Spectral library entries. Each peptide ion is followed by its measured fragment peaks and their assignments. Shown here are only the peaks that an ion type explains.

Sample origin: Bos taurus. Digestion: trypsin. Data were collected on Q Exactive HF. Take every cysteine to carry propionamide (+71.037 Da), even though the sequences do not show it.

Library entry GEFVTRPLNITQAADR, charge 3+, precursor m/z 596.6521
{678.372, 100.0} y12^2,
{801.442, 95.0} y14^2,
{727.907, 86.1} y13^2,
{187.071, 45.6} b2,
{661.327, 40.3} y6,
{159.076, 40.2} a2,
{175.119, 31.4} y1,
{432.220, 30.3} y4,
{560.280, 30.1} y5,
{334.140, 26.5} b3,
{1014.538, 15.7} b9,
{543.253, 11.5} y5-NH3,
{361.183, 10.3} y3,
{325.185, 8.8} internal PLN,
{228.134, 7.9} internal LN,
{627.846, 7.6} y11^2,
{719.401, 6.5} y13-NH3^2
Estimated probability: 99%

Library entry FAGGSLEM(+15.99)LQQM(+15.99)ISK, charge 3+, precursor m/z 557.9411
{120.081, 100.0} Imm-F,
{191.118, 42.3} a2,
{219.113, 22.0} b2,
{234.145, 21.7} y2,
{622.321, 16.6} y5,
{750.383, 16.4} y6,
{863.463, 13.6} y7,
{186.088, 11.2} internal AGG,
{799.468, 9.3} y7-CH4SO,
{129.102, 8.5} y1-H2O,
{147.113, 8.4} y1,
{662.319, 8.2} b7,
{277.086, 8.2} internal EM(+15.99),
{258.144, 7.6} internal GSL,
{515.264, 7.5} b6-H2O,
{733.355, 7.3} y6-NH3,
{605.297, 7.0} y5-NH3,
{686.378, 6.5} y6-CH4SO,
{259.074, 6.3} internal EM(+15.99)-H2O,
{494.263, 6.2} y4,
{347.228, 5.8} y3,
{201.122, 5.6} internal SL,
{130.086, 5.5} y1-NH3,
{242.149, 5.5} internal LQ,
{402.174, 5.0} b5-H2O,
{240.133, 4.9} internal GSL-H2O,
{809.352, 4.7} b8,
{216.134, 4.5} y2-H2O
Estimated probability: 99%